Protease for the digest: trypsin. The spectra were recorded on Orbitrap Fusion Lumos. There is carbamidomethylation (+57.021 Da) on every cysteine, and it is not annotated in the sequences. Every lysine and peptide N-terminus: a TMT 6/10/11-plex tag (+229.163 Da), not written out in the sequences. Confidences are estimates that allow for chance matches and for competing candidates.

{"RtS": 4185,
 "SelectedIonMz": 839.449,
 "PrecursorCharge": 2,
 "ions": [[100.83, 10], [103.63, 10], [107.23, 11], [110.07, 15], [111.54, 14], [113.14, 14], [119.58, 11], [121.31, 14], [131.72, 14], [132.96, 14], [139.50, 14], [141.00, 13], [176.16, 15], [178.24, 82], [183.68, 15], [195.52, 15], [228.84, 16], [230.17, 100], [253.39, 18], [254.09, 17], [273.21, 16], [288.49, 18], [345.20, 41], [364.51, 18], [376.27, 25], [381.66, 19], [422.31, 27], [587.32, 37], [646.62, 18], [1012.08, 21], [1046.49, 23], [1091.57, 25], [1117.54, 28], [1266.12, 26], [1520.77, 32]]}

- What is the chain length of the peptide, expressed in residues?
  Number of residues: 11.

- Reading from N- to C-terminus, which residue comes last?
  It is lysine (K).

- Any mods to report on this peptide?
  Negative.

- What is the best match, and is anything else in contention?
  DLEAQMEAANK
How sure: 0.99
Alternatives: n/a

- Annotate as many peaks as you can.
  230.17 whole tag; 345.20 b1; 376.27 y1; 587.32 b3; 1046.49 b7; 1091.57 y8; 1117.54 b8

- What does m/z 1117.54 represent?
  m/z 1117.54 is b8: the first 8 residues (DLEAQMEA), charge 1+.

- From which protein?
  Myosin heavy chain 10 (MYH10, A0ABI7Z1Y0), residues 1649 to 1659.